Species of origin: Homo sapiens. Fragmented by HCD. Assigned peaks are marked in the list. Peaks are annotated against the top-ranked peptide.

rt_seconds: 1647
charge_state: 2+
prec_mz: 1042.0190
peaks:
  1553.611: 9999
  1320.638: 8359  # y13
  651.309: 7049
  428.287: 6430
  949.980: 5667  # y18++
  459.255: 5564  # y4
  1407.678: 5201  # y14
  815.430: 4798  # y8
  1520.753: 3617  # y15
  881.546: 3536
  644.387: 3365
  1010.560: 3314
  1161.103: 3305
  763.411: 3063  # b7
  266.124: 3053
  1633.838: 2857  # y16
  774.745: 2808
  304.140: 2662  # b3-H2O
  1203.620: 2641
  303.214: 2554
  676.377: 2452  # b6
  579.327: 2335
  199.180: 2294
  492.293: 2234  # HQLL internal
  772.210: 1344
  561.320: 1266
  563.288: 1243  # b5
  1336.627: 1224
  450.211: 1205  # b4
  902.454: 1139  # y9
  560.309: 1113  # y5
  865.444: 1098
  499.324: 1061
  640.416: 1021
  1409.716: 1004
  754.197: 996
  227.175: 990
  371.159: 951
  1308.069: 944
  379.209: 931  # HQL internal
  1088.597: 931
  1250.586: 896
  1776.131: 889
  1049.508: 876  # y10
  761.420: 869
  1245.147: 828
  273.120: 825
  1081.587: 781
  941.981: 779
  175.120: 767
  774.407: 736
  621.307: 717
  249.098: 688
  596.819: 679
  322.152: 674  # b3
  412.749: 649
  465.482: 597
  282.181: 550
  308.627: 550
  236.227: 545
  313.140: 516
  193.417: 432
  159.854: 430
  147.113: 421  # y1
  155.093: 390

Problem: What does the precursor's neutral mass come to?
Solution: First m/z − 1.00728, then × 2: 2082.023 Da.

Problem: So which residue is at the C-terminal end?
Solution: It is lysine (K).

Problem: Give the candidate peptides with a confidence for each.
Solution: SPHQLLSPSSFSPSATPSQK
Match probability: 90%

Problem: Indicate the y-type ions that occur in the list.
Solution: y1, y4, y5, y8, y9, y10, y13, y14, y15, y16 and y18.

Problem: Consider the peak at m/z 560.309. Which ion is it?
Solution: m/z 560.309 is assigned as y5, that is, the last 5 residues (TPSQK), charge 1+.